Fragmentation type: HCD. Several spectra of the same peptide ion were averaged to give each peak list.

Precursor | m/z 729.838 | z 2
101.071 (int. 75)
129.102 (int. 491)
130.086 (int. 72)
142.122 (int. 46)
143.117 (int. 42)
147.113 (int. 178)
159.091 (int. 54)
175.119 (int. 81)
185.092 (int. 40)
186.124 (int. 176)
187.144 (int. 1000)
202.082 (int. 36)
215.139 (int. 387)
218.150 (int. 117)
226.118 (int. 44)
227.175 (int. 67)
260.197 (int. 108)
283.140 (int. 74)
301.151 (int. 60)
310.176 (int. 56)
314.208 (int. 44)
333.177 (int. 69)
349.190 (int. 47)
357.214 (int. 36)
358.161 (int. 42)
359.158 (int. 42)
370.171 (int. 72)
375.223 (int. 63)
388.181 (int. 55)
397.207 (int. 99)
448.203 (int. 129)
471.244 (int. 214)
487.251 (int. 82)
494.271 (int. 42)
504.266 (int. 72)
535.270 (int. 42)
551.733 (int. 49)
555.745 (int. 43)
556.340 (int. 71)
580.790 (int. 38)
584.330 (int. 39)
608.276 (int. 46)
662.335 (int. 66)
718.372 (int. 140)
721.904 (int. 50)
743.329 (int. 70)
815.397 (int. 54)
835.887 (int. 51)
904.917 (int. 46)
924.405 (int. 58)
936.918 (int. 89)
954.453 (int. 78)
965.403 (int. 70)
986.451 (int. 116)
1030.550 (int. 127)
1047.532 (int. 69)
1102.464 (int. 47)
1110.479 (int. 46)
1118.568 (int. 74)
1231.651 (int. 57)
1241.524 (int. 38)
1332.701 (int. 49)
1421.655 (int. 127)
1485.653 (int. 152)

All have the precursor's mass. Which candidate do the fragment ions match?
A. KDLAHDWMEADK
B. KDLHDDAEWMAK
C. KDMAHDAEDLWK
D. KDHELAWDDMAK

KDLHDDAEWMAK, choice B. Compare the matched b and y ions: 6 for A, 14 for B, 2 for C and 7 for D.

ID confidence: very high
Fragment ions: 147.113 -> y1, 218.150 -> y2, 349.190 -> y3, 535.270 -> y4, 965.403 -> y8, 1102.464 -> y9, 551.733 -> y9^2, 608.276 -> y10^2, 357.214 -> b3, 494.271 -> b4, 924.405 -> b8, 1110.479 -> b9, 555.745 -> b9^2, 1241.524 -> b10, 129.102 -> y1-H2O, 130.086 -> y1-NH3, 226.118 -> b2-H2O, 159.091 -> imm(W)